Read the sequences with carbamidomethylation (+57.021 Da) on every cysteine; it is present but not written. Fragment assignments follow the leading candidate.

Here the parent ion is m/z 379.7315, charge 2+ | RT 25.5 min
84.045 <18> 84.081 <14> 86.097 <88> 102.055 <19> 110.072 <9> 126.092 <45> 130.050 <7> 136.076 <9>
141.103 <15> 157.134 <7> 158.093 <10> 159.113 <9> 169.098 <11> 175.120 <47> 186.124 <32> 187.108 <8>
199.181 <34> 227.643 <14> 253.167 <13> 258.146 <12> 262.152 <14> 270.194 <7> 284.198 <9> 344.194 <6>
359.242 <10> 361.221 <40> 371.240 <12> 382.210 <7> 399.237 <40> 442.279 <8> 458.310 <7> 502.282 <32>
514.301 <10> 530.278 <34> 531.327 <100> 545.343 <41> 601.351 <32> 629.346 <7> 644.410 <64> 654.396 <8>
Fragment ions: 175.120 y1, 359.242 y3, 458.310 y4, 545.343 y5, 644.410 y6, 158.093 y1-NH3, 270.194 y2-H2O, 382.210 b4-H2O, 186.124 a2, 258.146 internal-SVA, 284.198 internal-VAI, 86.097 imm L/I
Peptide: NVSVAIR
ID confidence: very high
Other candidates: none in contention
Theoretical neutral mass: 757.4446 Da
Precursor error: +5.0 ppm
Bonds covered: 5 of 6
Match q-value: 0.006
Source protein: 3-hydroxy-3-methylglutaryl-coenzyme A reductase 1 (HMG1, P12683)
Location: 490-496
Organism: Saccharomyces cerevisiae
Measured neutral mass: 757.448 Da
Order not shown by the fragments: A5-I6

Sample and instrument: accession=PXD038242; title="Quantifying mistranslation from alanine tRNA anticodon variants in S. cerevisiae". The biological material was derived from Saccharomyces cerevisiae. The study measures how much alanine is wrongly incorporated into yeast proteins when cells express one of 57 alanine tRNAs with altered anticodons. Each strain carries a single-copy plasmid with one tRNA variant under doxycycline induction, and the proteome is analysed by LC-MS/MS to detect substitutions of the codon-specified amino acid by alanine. Recorded for this sample: material: cells; medium: medium lacking leucine and uracil. Proteolysis: trypsin. The fragmentation method was HCD, and the measurements were made on Orbitrap Eclipse.